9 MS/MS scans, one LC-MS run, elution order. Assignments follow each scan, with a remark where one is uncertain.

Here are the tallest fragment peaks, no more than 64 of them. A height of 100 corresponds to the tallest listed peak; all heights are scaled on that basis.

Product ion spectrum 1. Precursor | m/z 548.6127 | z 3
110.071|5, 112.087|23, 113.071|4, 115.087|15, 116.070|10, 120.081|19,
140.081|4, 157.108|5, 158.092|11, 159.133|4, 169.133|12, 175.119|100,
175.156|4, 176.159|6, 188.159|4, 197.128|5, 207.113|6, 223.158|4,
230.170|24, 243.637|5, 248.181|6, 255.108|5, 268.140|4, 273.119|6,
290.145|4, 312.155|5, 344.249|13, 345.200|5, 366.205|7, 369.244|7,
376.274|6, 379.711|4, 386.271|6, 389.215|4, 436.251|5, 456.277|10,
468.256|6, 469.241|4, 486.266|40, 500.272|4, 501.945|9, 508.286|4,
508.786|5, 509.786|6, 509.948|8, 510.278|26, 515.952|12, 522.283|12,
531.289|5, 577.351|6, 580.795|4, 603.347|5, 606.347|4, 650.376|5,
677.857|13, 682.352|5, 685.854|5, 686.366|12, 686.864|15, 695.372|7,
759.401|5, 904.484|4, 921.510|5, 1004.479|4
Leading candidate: [TMT6plex]-RSFS[Phospho]SQRPVDR (0.75); or [TMT6plex]-RSFSS[Phospho]QRPVDR (0.15); or [TMT6plex]-RS[Phospho]FSSQRPVDR (0.10)
Positional isomers that this scan does not fully resolve.
From protein: Protein PRRC2C (PRRC2C, Q9Y520) | Neutral mass: 1642.816 Da
Identified fragments for the first candidate: 112.087 imm(R-NH3) | 120.081 imm(F) | 157.108 y1-H2O+ | 158.092 y1-NH3+ | 169.133 int PV-CO | 175.119 y1+ | 197.128 int PV | 230.170 intact tag | 243.637 y4++ | 273.119 y2-NH3+ | 290.145 y2+ | 312.155 int PVD | 345.200 b4-H3PO4++ | 386.271 b1+ | 389.215 y3+ | 456.277 b2-NH3+ | 468.256 y4-H2O+ | 469.241 y4-NH3+ | 486.266 y4+ | 515.952 p-H3PO4+++ | 580.795 y10-H3PO4++ | 603.347 b3-NH3+ | 686.366 b10-H3PO4++ | 686.864 b10-H3PO4++ isotope | 904.484 b6-H3PO4+

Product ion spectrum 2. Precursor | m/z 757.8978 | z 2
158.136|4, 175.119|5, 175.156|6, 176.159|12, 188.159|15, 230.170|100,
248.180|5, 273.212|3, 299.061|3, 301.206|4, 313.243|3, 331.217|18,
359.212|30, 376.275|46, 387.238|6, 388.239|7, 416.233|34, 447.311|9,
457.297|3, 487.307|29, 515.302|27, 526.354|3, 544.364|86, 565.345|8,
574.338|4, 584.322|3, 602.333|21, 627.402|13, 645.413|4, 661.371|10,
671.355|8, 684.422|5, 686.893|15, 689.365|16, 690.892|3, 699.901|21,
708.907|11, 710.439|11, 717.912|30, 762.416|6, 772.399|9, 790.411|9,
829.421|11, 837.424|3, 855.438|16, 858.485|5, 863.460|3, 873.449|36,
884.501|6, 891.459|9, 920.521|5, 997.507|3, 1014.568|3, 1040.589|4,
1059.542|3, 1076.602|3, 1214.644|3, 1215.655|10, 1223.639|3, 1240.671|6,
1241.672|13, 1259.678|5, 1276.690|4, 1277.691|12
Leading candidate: [TMT6plex]-EGVSSTT[Phospho]PAK[TMT6plex] (0.98)
Monoisotopic mass: 1513.7795 Da | Precursor error: +1.0 ppm | From protein: Splicing factor, arginine/serine-rich 19 (SCAF1, Q9H7N4) | Neutral mass: 1513.781 Da | Order taken from the database: none
Identified fragments: 230.170 intact tag | 331.217 a1+ | 359.212 b1+ | 376.275 y1+ | 388.239 a2+ | 416.233 b2+ | 447.311 y2+ | 487.307 a3+ | 515.302 b3+ | 526.354 y3-H2O+ | 544.364 y3+ | 574.338 a4+ | 584.322 b4-H2O+ | 602.333 b4+ | 627.402 y4-H3PO4+ | 661.371 a5+ | 671.355 b5-H2O+ | 689.365 b5+ | 708.907 p-H3PO4++ | 762.416 a6+ | 772.399 b6-H2O+ | 790.411 b6+ | 873.449 b7-H3PO4+

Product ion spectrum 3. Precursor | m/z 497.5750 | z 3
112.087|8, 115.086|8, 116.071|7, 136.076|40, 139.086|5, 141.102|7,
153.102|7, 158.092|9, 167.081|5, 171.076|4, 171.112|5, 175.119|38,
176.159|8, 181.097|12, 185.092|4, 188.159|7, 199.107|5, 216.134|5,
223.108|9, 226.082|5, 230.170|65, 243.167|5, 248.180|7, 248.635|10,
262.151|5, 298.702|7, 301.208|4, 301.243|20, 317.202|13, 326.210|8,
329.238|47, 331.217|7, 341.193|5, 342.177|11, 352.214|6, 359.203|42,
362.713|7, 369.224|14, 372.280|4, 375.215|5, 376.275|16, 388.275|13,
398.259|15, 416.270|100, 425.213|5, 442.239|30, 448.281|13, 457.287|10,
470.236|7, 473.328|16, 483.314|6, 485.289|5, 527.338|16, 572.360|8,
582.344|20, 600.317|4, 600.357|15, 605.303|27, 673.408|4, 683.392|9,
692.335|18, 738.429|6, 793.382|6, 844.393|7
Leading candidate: [TMT6plex]-VSPSTSYT[Phospho]PSR (0.99)
Monoisotopic mass: 1489.7017 Da | Precursor error: +1.0 ppm | From protein: Mini-chromosome maintenance complex-binding protein (MCMBP, Q9BTE3) | Neutral mass: 1489.703 Da | Order taken from the database: P3-S4, T5-T8
Identified fragments: 112.087 imm(R-NH3) | 136.076 imm(Y) | 158.092 y1-NH3+ | 167.081 int SP-H2O | 175.119 y1+ | 185.092 int SP | 230.170 intact tag | 262.151 y2+ | 301.243 a1+ | 329.238 b1+ | 341.193 y3-H2O+ | 342.177 y3-NH3+ | 359.203 y3+ | 388.275 a2+ | 398.259 b2-H2O+ | 416.270 b2+ | 442.239 y4-H3PO4+ | 572.360 a4+ | 582.344 b4-H2O+ | 600.357 b4+ | 605.303 y5-H3PO4+ | 683.392 b5-H2O+ | 692.335 y6-H3PO4+ | 793.382 y7-H3PO4+

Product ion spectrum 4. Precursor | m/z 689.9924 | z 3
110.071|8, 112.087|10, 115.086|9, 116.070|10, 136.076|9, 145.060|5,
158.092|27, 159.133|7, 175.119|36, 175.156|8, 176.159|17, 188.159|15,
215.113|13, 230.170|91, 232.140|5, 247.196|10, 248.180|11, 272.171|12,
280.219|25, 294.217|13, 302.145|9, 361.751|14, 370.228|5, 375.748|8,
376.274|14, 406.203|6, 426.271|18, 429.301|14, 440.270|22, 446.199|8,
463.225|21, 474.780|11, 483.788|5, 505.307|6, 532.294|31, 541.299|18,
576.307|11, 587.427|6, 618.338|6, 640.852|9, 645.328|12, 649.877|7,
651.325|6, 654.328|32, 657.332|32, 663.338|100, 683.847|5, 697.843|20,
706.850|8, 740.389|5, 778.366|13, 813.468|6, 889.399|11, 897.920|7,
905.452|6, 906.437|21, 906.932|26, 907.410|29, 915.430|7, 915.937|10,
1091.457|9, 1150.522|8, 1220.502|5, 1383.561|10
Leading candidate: [TMT6plex]-K[TMT6plex]YES[Phospho]DEDSLGSSGR (0.99)
Monoisotopic mass: 2066.9563 Da | Precursor error: -0.5 ppm | From protein: Eukaryotic elongation factor 2 kinase (EEF2K, O00418) | Neutral mass: 2066.955 Da | Order taken from the database: S4-D5
Identified fragments: 112.087 imm(R-NH3) | 136.076 imm(Y) | 145.060 int GS | 158.092 y1-NH3+ | 175.119 y1+ | 215.113 y2-NH3+ | 230.170 intact tag | 232.140 y2+ | 294.217 b1++ | 302.145 y3-NH3+ | 375.748 b2++ | 406.203 y4+ | 440.270 b3++ | 446.199 y5-NH3+ | 463.225 y5+ | 474.780 b4-H3PO4++ | 532.294 b5-H3PO4++ | 576.307 y6+ | 587.427 b1+ | 645.328 y7-H2O+ | 654.328 b7-H3PO4++ | 657.332 p-H3PO4+++ | 663.338 y7+ | 697.843 b8-H3PO4++ | 778.366 y8+ | 889.399 y9-H2O+ | 907.410 y9+ | 1091.457 y11-H3PO4+ | 1220.502 y12-H3PO4+ | 1383.561 y13-H3PO4+

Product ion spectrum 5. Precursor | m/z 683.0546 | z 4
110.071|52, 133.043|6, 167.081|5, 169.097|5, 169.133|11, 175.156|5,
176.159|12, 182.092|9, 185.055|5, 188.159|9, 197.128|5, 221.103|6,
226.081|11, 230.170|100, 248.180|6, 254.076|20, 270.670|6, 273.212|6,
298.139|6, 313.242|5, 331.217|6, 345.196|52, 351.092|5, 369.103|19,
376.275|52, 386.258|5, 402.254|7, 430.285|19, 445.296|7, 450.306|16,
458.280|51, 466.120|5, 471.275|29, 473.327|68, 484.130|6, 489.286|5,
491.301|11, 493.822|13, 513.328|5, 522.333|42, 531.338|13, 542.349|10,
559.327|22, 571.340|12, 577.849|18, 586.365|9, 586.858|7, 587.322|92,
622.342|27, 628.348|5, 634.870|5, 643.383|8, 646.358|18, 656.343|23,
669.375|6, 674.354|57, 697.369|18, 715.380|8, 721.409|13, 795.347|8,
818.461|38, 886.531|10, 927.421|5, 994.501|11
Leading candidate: [TMT6plex]-DLESC[Carbamidomethyl]S[Phospho]DDDNQGSK[TMT6plex]S[Phospho]PK[TMT6plex] (0.95)
Monoisotopic mass: 2728.1909 Da | Precursor error: -0.6 ppm | From protein: G patch domain-containing protein 4 (GPATCH4, Q5T3I0) | Neutral mass: 2728.189 Da | Order taken from the database: C5-S15
Identified fragments: 133.043 imm(C(cam)) | 230.170 intact tag | 345.196 b1+ | 376.275 y1+ | 430.285 a2+ | 445.296 int SK[TMT6plex] | 450.306 y4-H3PO4++ | 458.280 b2+ | 473.327 y2+ | 493.822 y5-H3PO4++ | 522.333 y6-H3PO4++ | 542.349 y3-H3PO4+ | 559.327 a3+ | 586.365 y7-H3PO4++ | 587.322 b3+ | 643.383 y8-H3PO4++ | 646.358 a4+ | 656.343 b4-H2O+ | 674.354 b4+

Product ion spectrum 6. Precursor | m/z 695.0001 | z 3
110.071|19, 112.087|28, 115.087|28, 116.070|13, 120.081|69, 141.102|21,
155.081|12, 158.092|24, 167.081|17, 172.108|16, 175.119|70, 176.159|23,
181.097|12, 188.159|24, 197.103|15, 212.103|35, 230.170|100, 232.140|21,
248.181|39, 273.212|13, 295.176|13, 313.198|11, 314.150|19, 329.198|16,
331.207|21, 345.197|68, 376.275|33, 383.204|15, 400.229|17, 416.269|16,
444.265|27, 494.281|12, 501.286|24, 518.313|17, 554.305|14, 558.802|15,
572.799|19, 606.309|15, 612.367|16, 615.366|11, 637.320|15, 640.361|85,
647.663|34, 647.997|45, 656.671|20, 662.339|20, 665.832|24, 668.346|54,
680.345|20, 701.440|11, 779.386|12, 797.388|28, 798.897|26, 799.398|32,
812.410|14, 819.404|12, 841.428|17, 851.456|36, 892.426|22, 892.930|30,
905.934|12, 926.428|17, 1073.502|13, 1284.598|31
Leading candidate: [TMT6plex]-DVGRPNFEEGGPTS[Phospho]VGR (0.95)
Monoisotopic mass: 2081.9734 Da | Precursor error: +2.4 ppm | From protein: GRB10-interacting GYF protein 2 (GIGYF2, Q6Y7W6) | Neutral mass: 2081.978 Da | Order taken from the database: P5-E8, G11-S14
Identified fragments: 112.087 imm(R-NH3) | 120.081 imm(F) | 158.092 y1-NH3+ | 175.119 y1+ | 212.103 int GGP | 230.170 intact tag | 232.140 y2+ | 313.198 y3-H2O+ | 329.198 b4++ | 331.207 y3+ | 345.197 b1+ | 400.229 y4-H3PO4+ | 416.269 a2+ | 444.265 b2+ | 501.286 b3+ | 572.799 b8++ | 637.320 b9++ | 640.361 b4-NH3+ | 662.339 p-H3PO4+++ | 665.832 b10++ | 851.456 b6-NH3+ | 926.428 b15++

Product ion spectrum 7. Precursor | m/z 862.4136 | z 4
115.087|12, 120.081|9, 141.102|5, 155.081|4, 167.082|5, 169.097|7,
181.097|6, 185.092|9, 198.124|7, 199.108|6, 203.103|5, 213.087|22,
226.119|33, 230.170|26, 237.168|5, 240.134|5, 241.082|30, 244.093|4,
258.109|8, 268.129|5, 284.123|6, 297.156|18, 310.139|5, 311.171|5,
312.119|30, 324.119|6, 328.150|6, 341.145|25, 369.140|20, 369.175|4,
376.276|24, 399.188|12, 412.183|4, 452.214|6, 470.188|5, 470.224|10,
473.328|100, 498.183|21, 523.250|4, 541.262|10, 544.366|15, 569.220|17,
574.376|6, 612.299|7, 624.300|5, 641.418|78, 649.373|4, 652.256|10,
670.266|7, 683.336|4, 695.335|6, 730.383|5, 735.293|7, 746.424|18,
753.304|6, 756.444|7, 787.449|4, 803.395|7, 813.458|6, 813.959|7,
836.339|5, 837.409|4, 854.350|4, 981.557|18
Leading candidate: [Acetyl]-S[Phospho]EAGEATTTTTTTLPQAPTEAAAAAPQDPAPK[TMT6plex] (0.90)
Monoisotopic mass: 3445.6341 Da | Precursor error: -2.5 ppm | From protein: Y-box-binding protein 3 (YBX3, P16989) | Neutral mass: 3445.625 Da | Order taken from the database: S1-A25, P26-Q27
Identified fragments: 141.102 int AP-CO | 169.097 int AP | 181.097 int PT-H2O | 185.092 int DP-CO | 198.124 int PQ-CO | 199.108 int PT | 203.103 int TT | 213.087 int DP | 226.119 int PQ | 230.170 intact tag | 237.168 y2++ | 240.134 int AAP | 241.082 b2-H3PO4+ | 244.093 int QD | 258.109 int EAG | 284.123 int DPA | 297.156 int PQA | 310.139 int PTE-H2O | 311.171 int AAAP | 312.119 b3-H3PO4+ | 328.150 int PTE | 341.145 int PQD | 369.140 b4-H3PO4+ | 376.276 y1+ | 399.188 int APTE | 412.183 int APQD | 470.224 int PTEAA | 473.328 y2+ | 498.183 b5-H3PO4+ | 541.262 int PTEAAA | 544.366 y3+ | 569.220 b6-H3PO4+ | 624.300 int PQAPTE | 641.418 y4+ | 670.266 b7-H3PO4+ | 756.444 y5+ | 981.557 y7+

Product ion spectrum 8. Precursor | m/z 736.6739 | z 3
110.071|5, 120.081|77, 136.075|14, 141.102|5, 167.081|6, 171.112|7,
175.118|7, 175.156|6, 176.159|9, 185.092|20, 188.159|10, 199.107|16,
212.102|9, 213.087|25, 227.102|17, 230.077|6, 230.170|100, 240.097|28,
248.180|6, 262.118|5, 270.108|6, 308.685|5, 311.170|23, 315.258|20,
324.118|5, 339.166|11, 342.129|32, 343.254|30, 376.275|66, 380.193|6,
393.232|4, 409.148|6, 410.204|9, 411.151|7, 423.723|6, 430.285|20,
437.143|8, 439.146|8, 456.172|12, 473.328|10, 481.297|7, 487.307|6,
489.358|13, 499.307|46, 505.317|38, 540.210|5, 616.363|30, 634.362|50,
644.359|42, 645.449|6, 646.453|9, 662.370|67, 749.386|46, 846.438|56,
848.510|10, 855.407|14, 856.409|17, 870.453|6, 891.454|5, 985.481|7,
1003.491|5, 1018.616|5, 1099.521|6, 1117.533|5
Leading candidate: [TMT6plex]-ISS[Phospho]YPEDNFPDEEK[TMT6plex] (0.98)
Monoisotopic mass: 2207.0077 Da | Precursor error: -3.5 ppm | From protein: Mitogen-activated protein kinase kinase kinase kinase 5 (MAP4K5, Q9Y4K4) | Neutral mass: 2207.000 Da | Order taken from the database: S3-F9
Identified fragments: 120.081 imm(F) | 136.075 imm(Y) | 185.092 int PD-CO | 199.107 int PE-CO | 213.087 int PD | 227.102 int PE | 230.077 int DN | 230.170 intact tag | 262.118 int NF | 315.258 a1+ | 324.118 int PED-H2O | 342.129 int PED | 343.254 b1+ | 376.275 y1+ | 423.723 y5++ | 430.285 b2+ | 456.172 int PEDN | 487.307 y2-H2O+ | 499.307 b3-H3PO4+ | 505.317 y2+ | 634.362 y3+ | 662.370 b4-H3PO4+ | 749.386 y4+ | 846.438 y5+ | 1003.491 b7-H3PO4+ | 1117.533 b8-H3PO4+

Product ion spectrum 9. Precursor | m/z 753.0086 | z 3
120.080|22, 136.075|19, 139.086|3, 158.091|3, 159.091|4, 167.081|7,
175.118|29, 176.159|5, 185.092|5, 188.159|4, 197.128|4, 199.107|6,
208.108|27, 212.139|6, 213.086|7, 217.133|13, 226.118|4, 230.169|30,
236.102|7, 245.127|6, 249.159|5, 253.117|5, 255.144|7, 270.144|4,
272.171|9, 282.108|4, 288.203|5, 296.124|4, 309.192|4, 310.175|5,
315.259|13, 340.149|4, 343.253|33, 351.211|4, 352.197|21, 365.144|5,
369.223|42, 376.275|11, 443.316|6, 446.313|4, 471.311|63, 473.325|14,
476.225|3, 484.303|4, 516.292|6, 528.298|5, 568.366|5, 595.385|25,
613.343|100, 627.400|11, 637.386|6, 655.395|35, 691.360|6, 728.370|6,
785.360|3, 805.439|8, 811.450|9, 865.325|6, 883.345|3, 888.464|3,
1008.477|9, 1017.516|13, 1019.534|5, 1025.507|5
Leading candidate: [TMT6plex]-LQPSSS[Phospho]PENS[Phospho]LDPFPPR (0.60); or [TMT6plex]-LQPSS[Phospho]SPENS[Phospho]LDPFPPR (0.20); or [TMT6plex]-LQPSS[Phospho]S[Phospho]PENSLDPFPPR (0.15)
Positional isomers that this scan does not fully resolve.
From protein: Ataxin-2-like protein (ATXN2L, Q8WWM7) | Neutral mass: 2256.004 Da
Identified fragments for the first candidate: 120.080 imm(F) | 158.091 y1-NH3+ | 167.081 int PS-H2O | 175.118 y1+ | 185.092 int PS | 213.086 int DP | 217.133 int PF-CO | 226.118 int QP | 230.169 intact tag | 245.127 int PF | 255.144 y2-NH3+ | 272.171 y2+ | 315.259 a1+ | 343.253 b1+ | 351.211 y3-H2O+ | 352.197 y3-NH3+ | 369.223 y3+ | 443.316 a2+ | 471.311 b2+ | 516.292 y4+ | 568.366 b3+ | 613.343 y5+ | 627.400 a4+ | 637.386 b4-H2O+ | 655.395 b4+ | 728.370 y6+ | 811.450 b6-H3PO4+

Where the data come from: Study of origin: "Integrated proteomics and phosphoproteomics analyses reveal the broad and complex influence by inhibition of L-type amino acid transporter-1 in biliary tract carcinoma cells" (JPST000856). The origin of the sample is Homo sapiens. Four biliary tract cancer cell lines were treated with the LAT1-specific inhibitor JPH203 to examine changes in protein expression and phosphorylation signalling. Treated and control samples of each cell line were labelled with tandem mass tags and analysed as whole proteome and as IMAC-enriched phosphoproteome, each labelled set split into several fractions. Sample details: strain: KKU-100; material: biliary tract cancer cells; extract: IMAC phosphopeptide enrichment. Proteolytic enzyme: trypsin. The instrument in this experiment was Q Exactive.